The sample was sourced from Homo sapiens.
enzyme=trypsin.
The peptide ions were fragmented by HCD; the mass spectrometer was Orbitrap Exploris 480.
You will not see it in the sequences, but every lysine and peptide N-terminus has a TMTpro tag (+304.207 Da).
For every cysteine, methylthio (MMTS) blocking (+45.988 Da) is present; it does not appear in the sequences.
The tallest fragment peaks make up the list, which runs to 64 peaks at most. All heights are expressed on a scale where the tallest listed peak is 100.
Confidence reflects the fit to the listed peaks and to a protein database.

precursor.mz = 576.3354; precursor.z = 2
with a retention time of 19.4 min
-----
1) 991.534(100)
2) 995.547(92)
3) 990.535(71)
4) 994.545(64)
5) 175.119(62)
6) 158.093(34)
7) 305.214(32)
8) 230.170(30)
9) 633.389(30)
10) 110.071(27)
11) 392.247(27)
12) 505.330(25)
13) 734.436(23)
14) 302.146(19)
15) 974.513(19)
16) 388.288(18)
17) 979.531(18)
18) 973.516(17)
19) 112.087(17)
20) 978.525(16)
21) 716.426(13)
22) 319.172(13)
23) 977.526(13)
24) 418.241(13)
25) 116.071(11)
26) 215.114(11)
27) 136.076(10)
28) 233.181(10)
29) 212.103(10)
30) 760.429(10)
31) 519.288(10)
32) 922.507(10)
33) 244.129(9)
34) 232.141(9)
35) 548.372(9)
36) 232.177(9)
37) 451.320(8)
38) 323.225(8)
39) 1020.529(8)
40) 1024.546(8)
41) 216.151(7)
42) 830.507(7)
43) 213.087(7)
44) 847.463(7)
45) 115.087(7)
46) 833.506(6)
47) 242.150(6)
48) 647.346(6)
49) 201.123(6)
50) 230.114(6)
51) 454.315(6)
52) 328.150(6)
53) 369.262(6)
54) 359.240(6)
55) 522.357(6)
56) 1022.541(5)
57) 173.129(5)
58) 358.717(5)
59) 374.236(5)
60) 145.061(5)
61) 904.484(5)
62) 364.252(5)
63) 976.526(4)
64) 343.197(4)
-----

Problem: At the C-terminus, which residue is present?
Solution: R, that is, arginine.

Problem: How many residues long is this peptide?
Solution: Peptide length = 8 residues.

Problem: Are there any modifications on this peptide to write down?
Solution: No, there is none to report.

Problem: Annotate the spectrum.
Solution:
175.119 y1
158.093 y1-NH3
305.214 cleaved tag
633.389 b3
392.247 b1
505.330 b2
734.436 b4
302.146 y3-NH3
112.087 imm(R-NH3)
716.426 b4-H2O
319.172 y3
418.241 y4
215.114 y2-NH3
760.429 y7
519.288 y5
244.129 int(VSG)
232.141 y2
833.506 b5
647.346 y6
364.252 a1
343.197 int(LQT)

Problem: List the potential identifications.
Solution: SLQTVSGR, probability 99%

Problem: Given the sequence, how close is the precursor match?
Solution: The theoretical m/z is 576.3388, which gives an error of -5.9 ppm.